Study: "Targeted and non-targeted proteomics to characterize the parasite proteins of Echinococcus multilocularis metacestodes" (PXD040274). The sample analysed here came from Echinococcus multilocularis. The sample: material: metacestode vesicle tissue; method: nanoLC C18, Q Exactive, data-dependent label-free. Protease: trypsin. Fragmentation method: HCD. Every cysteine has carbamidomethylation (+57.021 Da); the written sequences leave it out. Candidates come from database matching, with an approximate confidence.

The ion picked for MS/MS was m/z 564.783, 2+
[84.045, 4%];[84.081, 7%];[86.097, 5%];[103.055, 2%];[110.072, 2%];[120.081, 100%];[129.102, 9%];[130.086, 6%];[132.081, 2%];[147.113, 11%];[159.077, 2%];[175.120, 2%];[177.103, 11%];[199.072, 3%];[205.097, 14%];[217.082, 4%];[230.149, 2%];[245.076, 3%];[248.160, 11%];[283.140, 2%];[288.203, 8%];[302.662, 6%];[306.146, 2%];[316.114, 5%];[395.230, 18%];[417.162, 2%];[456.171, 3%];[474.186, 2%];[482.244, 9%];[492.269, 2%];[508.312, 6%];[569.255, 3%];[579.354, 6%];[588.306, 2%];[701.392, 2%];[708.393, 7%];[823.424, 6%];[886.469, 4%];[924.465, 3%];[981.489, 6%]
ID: FGTDEAIFTK
Conf.: 0.99
Competing matches: nothing close
Mods: none
Monoisotopic mass: 1127.5499 Da
Bond coverage: 9 of 9
Protein's organism: Echinococcus multilocularis
Observed mass: 1127.551 Da
Residues whose order the peaks leave open: none
Peak labels:
84.05 immonium E-H2O
84.08 immonium K-NH3
86.10 immonium L/I
120.08 immonium F
129.10 y1-H2O
130.09 y1-NH3
147.11 y1
159.08 int(GT)
177.10 a2
199.07 int(TD-H2O)
205.10 b2
217.08 int(TD)
230.15 y2-H2O
245.08 int(DE)
248.16 y2
306.15 b3
316.11 int(DEA)
395.23 y3
417.16 int(TDEA)
482.24 y9-H2O^2
508.31 y4
579.35 y5
708.39 y6
823.42 y7
924.47 y8
981.49 y9